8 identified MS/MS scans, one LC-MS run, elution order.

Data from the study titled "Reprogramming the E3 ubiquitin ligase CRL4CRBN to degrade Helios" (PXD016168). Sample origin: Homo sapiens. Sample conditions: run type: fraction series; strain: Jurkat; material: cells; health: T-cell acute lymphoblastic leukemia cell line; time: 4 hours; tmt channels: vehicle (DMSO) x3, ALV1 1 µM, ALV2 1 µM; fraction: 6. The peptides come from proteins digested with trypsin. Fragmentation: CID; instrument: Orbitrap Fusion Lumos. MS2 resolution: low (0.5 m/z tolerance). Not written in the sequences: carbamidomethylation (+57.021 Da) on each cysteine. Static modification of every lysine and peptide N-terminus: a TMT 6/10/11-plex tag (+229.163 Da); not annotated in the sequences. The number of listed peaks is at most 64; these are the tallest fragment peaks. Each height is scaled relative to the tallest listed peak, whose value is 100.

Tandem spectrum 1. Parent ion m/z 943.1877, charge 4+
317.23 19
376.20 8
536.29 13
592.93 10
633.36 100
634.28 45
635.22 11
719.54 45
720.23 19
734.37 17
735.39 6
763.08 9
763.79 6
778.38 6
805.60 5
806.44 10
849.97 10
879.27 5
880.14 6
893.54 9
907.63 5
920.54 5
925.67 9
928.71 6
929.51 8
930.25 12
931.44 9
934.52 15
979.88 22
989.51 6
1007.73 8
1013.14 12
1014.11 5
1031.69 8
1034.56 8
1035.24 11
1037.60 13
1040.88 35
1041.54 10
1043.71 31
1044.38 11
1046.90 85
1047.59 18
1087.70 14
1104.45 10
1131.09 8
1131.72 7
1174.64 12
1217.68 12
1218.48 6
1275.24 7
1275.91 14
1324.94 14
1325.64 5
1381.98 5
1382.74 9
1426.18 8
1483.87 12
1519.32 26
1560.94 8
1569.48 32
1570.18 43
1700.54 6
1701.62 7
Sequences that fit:
- NRPEPSCNGPVSSSSATQSSSSDVDSDATPCK, high, 99%
Mass error: +0.2 ppm
Bond coverage: 15 of 31
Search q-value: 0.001
From protein: Terminal nucleotidyltransferase 4B (TENT4B, Q8NDF8)
Neutral mass: 3768.722 Da
What each peak is: 633.36 -> y3, 634.28 -> y3 iso1, 719.54 -> b11^2, 1569.48 -> b29^2, 1043.71 -> b18^2, 979.88 -> b17^2, 317.23 -> y3^2, 734.37 -> y4, 1324.94 -> b24^2, 536.29 -> y2, 1217.68 -> b22^2, 1104.45 -> y8-H2O, 849.97 -> b14^2, 806.44 -> b5-NH3 or b13^2, 592.93 -> b8^2, 893.54 -> b15^2 or b6-NH3, 763.08 -> b12^2, 376.20 -> y1, 1034.56 -> b18-H2O^2, 1007.73 -> y7, 1275.24 -> b23^2, 989.51 -> y7-H2O, 735.39 -> y4 iso1, 1381.98 -> b25^2, 920.54 -> y6

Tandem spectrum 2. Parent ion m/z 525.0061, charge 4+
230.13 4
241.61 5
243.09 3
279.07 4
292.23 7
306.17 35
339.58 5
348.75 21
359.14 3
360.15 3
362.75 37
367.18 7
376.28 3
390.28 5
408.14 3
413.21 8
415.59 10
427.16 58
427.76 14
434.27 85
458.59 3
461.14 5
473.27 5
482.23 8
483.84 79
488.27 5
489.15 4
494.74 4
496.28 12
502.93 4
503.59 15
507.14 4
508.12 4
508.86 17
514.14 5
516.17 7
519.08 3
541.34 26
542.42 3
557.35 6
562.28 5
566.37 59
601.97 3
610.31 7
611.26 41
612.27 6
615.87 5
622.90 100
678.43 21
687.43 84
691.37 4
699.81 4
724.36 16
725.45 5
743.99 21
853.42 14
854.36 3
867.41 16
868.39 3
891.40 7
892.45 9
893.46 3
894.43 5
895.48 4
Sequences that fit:
- HDEIEYDVPCHLQGR, high, 99%
Mass error: +0.2 ppm
Bond coverage: 11 of 14
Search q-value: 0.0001
From protein: Headcase protein homolog (HECA, Q9UBI9)
Neutral mass: 2095.995 Da
What each peak is: 622.90 -> y10^2, 434.27 -> y7^2, 687.43 -> y11^2, 483.84 -> y8^2, 566.37 -> b7^2, 427.16 -> b5^2, 611.26 -> b3, 362.75 -> b4^2, 306.17 -> b3^2, 541.34 -> y9^2, 743.99 -> y12^2, 678.43 -> y11-H2O^2, 508.86 -> b6^2, 724.36 -> b4, 867.41 -> y7, 853.42 -> b5, 496.28 -> y12^3, 415.59 -> y10^3, 482.23 -> b2, 610.31 -> y5, 367.18 -> b1, 612.27 -> b3 iso1, 473.27 -> y4, 615.87 -> b8^2, 725.45 -> b4 iso1, 360.15 -> y3, 868.39 -> y7 iso1, 854.36 -> b5 iso1

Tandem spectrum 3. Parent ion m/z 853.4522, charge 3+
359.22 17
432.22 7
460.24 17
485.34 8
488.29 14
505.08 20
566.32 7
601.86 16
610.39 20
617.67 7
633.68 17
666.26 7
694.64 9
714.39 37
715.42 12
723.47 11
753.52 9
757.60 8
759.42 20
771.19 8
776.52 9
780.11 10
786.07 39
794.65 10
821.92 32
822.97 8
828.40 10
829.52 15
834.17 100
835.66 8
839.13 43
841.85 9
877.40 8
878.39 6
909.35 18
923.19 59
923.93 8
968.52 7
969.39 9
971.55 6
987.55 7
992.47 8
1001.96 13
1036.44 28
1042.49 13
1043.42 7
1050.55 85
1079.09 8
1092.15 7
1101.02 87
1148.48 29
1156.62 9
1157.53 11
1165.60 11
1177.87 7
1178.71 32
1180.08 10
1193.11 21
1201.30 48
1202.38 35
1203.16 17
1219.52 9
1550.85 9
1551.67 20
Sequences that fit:
- ETPPVVRPAGPGEAQEPEELAR, high, 99%
Mass error: +0.3 ppm
Bond coverage: 12 of 21
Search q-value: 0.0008
From protein: Cadherin EGF LAG seven-pass G-type receptor 2 (CELSR2, Q9HCU4)
Neutral mass: 2557.335 Da
What each peak is: 1101.02 -> y21^2 or b19^2, 923.19 -> b16^2, 714.39 -> y6, 1036.44 -> b18^2, 1193.11 -> b21^2, 505.08 -> b7^2, 759.42 -> b13^2, 359.22 -> y3 or b1, 460.24 -> b2, 488.29 -> y4, 1001.96 -> y19^2, 1042.49 -> y9, 715.42 -> y6 iso1, 1157.53 -> b20^2, 794.65 -> b14^2, 753.52 -> b5, 1550.85 -> y15, 992.47 -> y19-H2O^2, 1043.42 -> y9 iso1, 617.67 -> b10^2, 432.22 -> a2, 666.26 -> b11^2

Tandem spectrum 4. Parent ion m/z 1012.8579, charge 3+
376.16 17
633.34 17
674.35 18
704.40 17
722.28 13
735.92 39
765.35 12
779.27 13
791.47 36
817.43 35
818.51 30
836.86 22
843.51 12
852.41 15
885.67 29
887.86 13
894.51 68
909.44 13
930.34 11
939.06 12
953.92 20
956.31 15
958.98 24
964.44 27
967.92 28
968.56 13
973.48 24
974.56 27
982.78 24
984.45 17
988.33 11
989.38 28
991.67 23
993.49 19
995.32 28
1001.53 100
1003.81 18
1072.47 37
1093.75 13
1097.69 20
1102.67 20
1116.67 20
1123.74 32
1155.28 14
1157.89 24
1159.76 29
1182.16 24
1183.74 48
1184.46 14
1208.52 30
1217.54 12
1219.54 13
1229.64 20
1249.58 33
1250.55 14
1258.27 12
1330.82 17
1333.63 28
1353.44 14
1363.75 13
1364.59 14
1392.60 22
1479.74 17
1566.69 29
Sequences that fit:
- TLTEPSVDFNHSDDFTPISTVQK, high, 99%
Mass error: +0.8 ppm
Bond coverage: 14 of 22
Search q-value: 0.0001
From protein: Rapamycin-insensitive companion of mTOR (RICTOR, Q6R327)
Neutral mass: 3035.552 Da
What each peak is: 1001.53 -> y7, 894.51 -> b14^2, 735.92 -> b11^2, 1072.47 -> b8, 791.47 -> y5, 1249.58 -> y9, 1123.74 -> b18^2, 1208.52 -> b20-H2O^2, 1566.69 -> y12, 1333.63 -> b10, 967.92 -> b15^2, 1182.16 -> y19^2, 958.98 -> b15-H2O^2, 982.78 -> y15^2, 836.86 -> b13^2, 1102.67 -> y8, 674.35 -> b4, 1479.74 -> y11, 376.16 -> y1, 704.40 -> y4, 852.41 -> y13^2, 1250.55 -> y9 iso1, 1364.59 -> y10, 779.27 -> b12^2, 909.44 -> y14^2, 1219.54 -> b9, 1217.54 -> b20^2, 1258.27 -> b21-H2O^2, 843.51 -> y13-H2O^2

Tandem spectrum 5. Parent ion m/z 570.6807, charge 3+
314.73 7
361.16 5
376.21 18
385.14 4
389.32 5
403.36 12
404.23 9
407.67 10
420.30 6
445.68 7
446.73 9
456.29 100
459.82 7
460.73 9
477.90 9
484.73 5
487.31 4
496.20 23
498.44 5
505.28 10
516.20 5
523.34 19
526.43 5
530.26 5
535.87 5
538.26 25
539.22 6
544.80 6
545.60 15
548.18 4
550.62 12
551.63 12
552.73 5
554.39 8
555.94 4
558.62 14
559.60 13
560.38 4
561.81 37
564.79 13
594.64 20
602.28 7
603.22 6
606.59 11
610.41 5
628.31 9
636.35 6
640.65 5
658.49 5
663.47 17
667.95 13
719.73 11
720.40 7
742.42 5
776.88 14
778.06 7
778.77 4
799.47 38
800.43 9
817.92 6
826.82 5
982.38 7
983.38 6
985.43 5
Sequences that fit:
- LRPLSDGPFLLPR, fairly high, 90%
Mass error: +0.7 ppm
Bond coverage: 5 of 12
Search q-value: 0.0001
From protein: Polyribonucleotide nucleotidyltransferase 1, mitochondrial (PNPT1, Q8TCS8)
Neutral mass: 1709.020 Da
What each peak is: 456.29 -> b6^2, 799.47 -> y7, 663.47 -> b10^2, 564.79 -> precursor-H2O^3, 606.59 -> y11^2, 628.31 -> y5-NH3, 800.43 -> y7 iso1, 742.42 -> y6, 498.44 -> y4, 385.14 -> y3

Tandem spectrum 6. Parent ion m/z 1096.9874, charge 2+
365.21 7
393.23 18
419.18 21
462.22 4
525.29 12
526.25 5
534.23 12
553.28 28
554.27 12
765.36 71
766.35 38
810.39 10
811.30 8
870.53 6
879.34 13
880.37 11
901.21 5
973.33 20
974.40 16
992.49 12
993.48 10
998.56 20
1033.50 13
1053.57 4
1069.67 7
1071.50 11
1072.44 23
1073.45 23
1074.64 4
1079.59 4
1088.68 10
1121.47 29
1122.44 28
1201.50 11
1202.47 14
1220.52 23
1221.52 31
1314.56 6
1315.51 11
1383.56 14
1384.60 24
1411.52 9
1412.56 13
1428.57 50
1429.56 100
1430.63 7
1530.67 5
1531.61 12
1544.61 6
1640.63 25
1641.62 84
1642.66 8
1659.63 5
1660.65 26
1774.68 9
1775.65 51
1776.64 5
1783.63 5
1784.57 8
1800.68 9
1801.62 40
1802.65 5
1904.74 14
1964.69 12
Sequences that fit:
- YCPDNLEVYFEDEDR, high, 99%
Mass error: +1.4 ppm
Bond coverage: 11 of 14
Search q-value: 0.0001
From protein: Tetratricopeptide repeat protein 4 (TTC4, O95801)
Neutral mass: 2191.960 Da
What each peak is: 1641.62 -> b11-H2O, 765.36 -> b4, 1428.57 -> y11, 766.35 -> b4 iso1, 1121.47 -> b7, 553.28 -> b2, 1640.63 -> y13, 1072.44 -> y8, 1220.52 -> b8, 419.18 -> y3, 973.33 -> y7, 393.23 -> b1, 1383.56 -> b9, 1202.47 -> b8-H2O, 879.34 -> b5, 525.29 -> a2, 992.49 -> b6, 554.27 -> b2 iso1, 534.23 -> y4, 1201.50 -> y9, 993.48 -> b6 iso1, 810.39 -> y6, 1774.68 -> b12, 1800.68 -> y14, 1411.52 -> y11-NH3, 365.21 -> a1, 1314.56 -> y10, 1659.63 -> b11, 1530.67 -> b10, 1783.63 -> y14-NH3

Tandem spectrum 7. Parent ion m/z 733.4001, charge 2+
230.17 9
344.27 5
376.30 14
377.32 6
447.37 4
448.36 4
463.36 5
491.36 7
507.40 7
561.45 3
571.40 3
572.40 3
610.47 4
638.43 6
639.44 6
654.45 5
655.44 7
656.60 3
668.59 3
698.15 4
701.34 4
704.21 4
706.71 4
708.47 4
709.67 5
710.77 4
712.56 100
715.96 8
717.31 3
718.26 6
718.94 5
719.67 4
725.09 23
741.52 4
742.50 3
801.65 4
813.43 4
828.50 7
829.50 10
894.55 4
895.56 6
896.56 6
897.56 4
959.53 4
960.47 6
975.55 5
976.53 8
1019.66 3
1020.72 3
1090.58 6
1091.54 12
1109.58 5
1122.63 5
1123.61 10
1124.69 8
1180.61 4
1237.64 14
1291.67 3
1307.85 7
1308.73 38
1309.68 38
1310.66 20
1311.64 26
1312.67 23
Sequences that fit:
- GGFFSSFMK, fairly high, 90%
Mass error: +1.1 ppm
Bond coverage: 7 of 8
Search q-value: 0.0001
From protein: Tyrosine-protein kinase ABL2 (ABL2, P42684)
Neutral mass: 1464.786 Da
What each peak is: 376.30 -> y1, 828.50 -> y5, 491.36 -> b3, 507.40 -> y2, 1090.58 -> b8, 638.43 -> b4, 654.45 -> y3, 463.36 -> a3, 975.55 -> y6, 1122.63 -> y7, 344.27 -> b2, 959.53 -> b7, 741.52 -> y4

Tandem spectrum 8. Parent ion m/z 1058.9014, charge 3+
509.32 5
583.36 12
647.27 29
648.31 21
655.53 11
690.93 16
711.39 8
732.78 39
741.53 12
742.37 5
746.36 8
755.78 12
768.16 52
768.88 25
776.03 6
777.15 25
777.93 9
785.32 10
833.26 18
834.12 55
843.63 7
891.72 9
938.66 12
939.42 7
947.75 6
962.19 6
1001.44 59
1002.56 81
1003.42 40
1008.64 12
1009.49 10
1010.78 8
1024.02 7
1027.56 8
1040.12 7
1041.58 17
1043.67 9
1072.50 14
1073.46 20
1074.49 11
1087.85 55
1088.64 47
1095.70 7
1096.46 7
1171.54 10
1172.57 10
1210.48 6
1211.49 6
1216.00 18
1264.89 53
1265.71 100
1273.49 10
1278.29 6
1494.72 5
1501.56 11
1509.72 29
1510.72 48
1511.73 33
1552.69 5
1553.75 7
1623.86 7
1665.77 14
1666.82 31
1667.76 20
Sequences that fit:
- VNHMPSTVDVATALPLQVAPSAVPM[+15.9949]DLR, high, 99%
Mass error: +1.4 ppm
Bond coverage: 14 of 27
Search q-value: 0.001
From protein: Histone deacetylase 4 (HDAC4, P56524)
Neutral mass: 3173.682 Da
What each peak is: 1002.56 -> b17^2, 1001.44 -> y9, 1087.85 -> b19^2, 1264.89 -> b23^2, 647.27 -> y5, 1509.72 -> y14, 777.15 -> b13^2, 833.26 -> b14^2, 690.93 -> b11^2, 1072.50 -> y10, 1665.77 -> b14, 938.66 -> b16^2, 741.53 -> b12^2, 755.78 -> y14^2, 655.53 -> b10^2, 1171.54 -> y11, 711.39 -> b4, 746.36 -> y6, 1095.70 -> b8, 1210.48 -> b9, 1552.69 -> b13